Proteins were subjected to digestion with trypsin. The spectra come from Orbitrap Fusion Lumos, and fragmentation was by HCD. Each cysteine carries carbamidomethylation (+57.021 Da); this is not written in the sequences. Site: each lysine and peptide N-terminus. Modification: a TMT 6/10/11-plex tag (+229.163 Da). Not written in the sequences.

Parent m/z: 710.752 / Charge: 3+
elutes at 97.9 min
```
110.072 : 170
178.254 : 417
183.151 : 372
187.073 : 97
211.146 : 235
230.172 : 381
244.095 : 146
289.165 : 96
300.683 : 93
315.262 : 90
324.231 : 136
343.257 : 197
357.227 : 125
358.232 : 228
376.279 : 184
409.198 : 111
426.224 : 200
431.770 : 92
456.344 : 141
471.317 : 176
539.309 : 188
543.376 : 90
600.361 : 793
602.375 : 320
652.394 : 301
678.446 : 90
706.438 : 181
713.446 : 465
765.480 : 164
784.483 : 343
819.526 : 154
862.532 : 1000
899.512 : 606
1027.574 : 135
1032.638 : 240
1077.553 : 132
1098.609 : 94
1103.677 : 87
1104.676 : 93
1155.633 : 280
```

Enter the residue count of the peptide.
Peptide length = 17 residues.

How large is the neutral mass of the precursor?
Mass (neutral) 2129.234 Da, computed as (m/z − 1.00728) × 3.

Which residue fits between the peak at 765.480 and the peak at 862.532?
The two peaks differ by 97.052; this matches proline (P), residue mass 97.053.

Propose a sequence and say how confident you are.
QIELADQAGLPIIIHNR [confident]

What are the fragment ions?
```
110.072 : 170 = imm H
178.254 : 417 = unassigned
183.151 : 372 = int. LP-CO
187.073 : 97 = int. AD
211.146 : 235 = int. LP
230.172 : 381 = whole tag
244.095 : 146 = int. DQ
289.165 : 96 = y2
300.683 : 93 = unassigned
315.262 : 90 = unassigned
324.231 : 136 = int. LPI
343.257 : 197 = unassigned
357.227 : 125 = unassigned
358.232 : 228 = b1
376.279 : 184 = unassigned
409.198 : 111 = y3-NH3
426.224 : 200 = y3
431.770 : 92 = y7^2
456.344 : 141 = unassigned
471.317 : 176 = b2
539.309 : 188 = y4
543.376 : 90 = unassigned
600.361 : 793 = b3
602.375 : 320 = unassigned
652.394 : 301 = y5
678.446 : 90 = unassigned
706.438 : 181 = unassigned
713.446 : 465 = b4
765.480 : 164 = y6
784.483 : 343 = b5
819.526 : 154 = unassigned
862.532 : 1000 = y7
899.512 : 606 = b6
1027.574 : 135 = b7
1032.638 : 240 = y9
1077.553 : 132 = unassigned
1098.609 : 94 = b8
1103.677 : 87 = y10
1104.676 : 93 = y10 isotope
1155.633 : 280 = b9
```